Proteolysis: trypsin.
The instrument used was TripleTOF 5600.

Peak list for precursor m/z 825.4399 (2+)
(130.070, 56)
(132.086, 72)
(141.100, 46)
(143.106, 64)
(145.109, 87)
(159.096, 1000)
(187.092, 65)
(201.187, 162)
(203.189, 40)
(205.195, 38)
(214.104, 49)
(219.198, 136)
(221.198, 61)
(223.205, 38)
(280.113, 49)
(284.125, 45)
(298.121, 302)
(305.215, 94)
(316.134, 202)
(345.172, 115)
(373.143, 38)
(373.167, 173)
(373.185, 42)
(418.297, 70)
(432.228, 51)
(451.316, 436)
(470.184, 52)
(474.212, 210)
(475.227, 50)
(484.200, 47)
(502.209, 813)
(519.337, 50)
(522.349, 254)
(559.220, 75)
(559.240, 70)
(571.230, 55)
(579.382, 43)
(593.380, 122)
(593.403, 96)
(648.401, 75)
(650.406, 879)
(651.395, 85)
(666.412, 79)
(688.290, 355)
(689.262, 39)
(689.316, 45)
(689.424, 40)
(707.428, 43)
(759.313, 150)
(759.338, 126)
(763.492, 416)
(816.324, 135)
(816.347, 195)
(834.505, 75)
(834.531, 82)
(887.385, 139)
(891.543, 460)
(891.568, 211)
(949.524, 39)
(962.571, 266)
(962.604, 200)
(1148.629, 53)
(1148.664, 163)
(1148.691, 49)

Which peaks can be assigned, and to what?
y1 +K[iTRAQ8plex]: 451.32
y2 +A: 522.35
y3 +A: 593.40
y4 +G: 650.41
y5 +I: 763.49
y6 +A: 834.53
y7 +G: 891.57
y8 +A: 962.60
y9 +W: 1148.66
b2 +[Acetyl]-SW: 316.13
b3 +W: 502.21
b4 +W: 688.29
b5 +A: 759.31
b6 +G: 816.35
b7 +A: 887.39
b2-H2O: 298.12
b3-H2O: 484.20
a3: 474.21
internal WW-CO: 345.17
internal WW: 373.17
whole tag: 305.22

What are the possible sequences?
1. [Acetyl]-SWWWAGAIGAAK[iTRAQ8plex] (secure, 99%)

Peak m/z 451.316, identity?
For m/z 451.316, the assignment is y1: the last residue (K), charge 1+.